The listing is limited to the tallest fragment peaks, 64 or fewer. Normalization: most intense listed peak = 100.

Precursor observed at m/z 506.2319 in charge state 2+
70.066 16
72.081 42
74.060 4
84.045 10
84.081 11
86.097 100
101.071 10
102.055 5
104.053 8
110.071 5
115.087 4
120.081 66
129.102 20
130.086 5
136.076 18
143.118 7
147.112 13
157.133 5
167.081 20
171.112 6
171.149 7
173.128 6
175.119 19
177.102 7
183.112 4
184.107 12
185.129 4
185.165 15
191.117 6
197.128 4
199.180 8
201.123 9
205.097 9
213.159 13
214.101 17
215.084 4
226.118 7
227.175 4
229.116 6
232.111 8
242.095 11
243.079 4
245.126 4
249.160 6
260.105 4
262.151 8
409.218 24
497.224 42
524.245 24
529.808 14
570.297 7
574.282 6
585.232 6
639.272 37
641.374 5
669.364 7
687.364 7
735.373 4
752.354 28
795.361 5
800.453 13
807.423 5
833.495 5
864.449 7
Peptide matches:
#1 QMLDDFSR	99%
PTMs: none; Formula: C42H66N12O15S; Theoretical neutral mass: 1010.4491 Da; Precursor mass error: +0.1 ppm; Explained intensity: 52%; Bond coverage: 6 of 7; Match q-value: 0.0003; Stretches of unproven order: Q1-M2
Explained peaks: 84.05 -> imm(Q-NH3), 86.10 -> imm(L/I), 101.07 -> a1, 104.05 -> imm(M), 120.08 -> imm(F), 175.12 -> y1, 201.12 -> int LD-CO, 229.12 -> int LD, 232.11 -> a2, 242.10 -> b2-H2O, 243.08 -> b2-NH3, 245.13 -> y2-NH3, 260.11 -> b2, 262.15 -> y2, 409.22 -> y3, 497.22 -> precursor-H2O^2+, 524.25 -> y4, 585.23 -> b5-H2O, 639.27 -> y5, 752.35 -> y6

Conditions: Peptides were generated by digestion with trypsin.